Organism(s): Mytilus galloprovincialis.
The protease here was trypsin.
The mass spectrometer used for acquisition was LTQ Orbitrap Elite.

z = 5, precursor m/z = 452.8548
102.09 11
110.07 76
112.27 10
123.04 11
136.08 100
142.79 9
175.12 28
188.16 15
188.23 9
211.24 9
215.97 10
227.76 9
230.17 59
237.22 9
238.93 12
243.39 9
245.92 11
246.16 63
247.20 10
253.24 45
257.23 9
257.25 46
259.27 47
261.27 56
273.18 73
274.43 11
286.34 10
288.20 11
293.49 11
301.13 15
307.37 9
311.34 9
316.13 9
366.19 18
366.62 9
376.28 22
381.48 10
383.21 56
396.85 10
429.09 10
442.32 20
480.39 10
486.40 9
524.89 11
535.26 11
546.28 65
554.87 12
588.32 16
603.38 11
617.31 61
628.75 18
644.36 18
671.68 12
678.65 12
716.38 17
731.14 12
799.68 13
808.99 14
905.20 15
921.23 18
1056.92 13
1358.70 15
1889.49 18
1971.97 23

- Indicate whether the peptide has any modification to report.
  Yep: a TMT 6/10/11-plex tag on the N-terminus and a TMT 6/10/11-plex tag on K6.

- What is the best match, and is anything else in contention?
  1) [+229.1629]-EREIDK[+229.1629]DTVVAYHAR: 99%

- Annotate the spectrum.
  {"imm Y": 136.08, "imm H": 110.07, "y4": 546.28, "y2": 246.16, "y5": 617.31, "whole tag": 230.17, "y3": 383.21, "y1": 175.12, "b3": 644.36, "y3-17": 366.19, "y6": 716.38}

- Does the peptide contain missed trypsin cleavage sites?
  2: after R2 and K6.

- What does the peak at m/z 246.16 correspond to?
  m/z 246.16 is y2: the last 2 residues (AR), charge 1+.